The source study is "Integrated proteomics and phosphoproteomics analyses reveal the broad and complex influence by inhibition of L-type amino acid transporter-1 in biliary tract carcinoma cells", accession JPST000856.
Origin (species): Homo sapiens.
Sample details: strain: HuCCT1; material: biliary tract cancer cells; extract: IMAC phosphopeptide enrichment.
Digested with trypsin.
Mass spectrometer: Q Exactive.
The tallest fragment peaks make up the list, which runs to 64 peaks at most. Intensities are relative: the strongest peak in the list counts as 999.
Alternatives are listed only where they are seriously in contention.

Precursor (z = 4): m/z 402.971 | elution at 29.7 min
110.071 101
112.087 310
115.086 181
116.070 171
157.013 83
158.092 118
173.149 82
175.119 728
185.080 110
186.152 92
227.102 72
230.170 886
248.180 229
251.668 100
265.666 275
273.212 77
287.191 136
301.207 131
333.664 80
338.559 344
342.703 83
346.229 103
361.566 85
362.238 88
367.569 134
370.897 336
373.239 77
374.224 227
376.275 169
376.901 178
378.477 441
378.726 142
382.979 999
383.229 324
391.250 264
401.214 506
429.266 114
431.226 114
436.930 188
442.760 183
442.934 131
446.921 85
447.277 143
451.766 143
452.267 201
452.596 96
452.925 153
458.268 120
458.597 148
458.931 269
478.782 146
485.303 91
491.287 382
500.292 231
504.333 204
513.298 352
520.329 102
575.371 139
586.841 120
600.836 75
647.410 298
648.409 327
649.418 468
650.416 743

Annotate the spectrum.
- immonium R-NH3, 112.087
- y1-NH3, 158.092
- y1, 175.119
- whole tag, 230.170
- b3++, 265.666
- b1, 287.191
- b5++, 342.703
- a2, 346.229
- b2, 374.224
- precursor-H3PO4++++, 378.477
- precursor-H3PO4++++ M+1, 378.726
- y3, 401.214
- y6-H3PO4++, 442.760
- y7-H3PO4++, 491.287
- b3-NH3, 513.298

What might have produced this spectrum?
[+229.1629]-GSRPGK[+229.1629]S[+79.9663]PER (0.99)

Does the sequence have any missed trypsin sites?
Uncut after K6; total 1.

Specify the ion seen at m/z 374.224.
m/z 374.224 corresponds to b2, i.e. the first 2 residues (GS), charge 1+.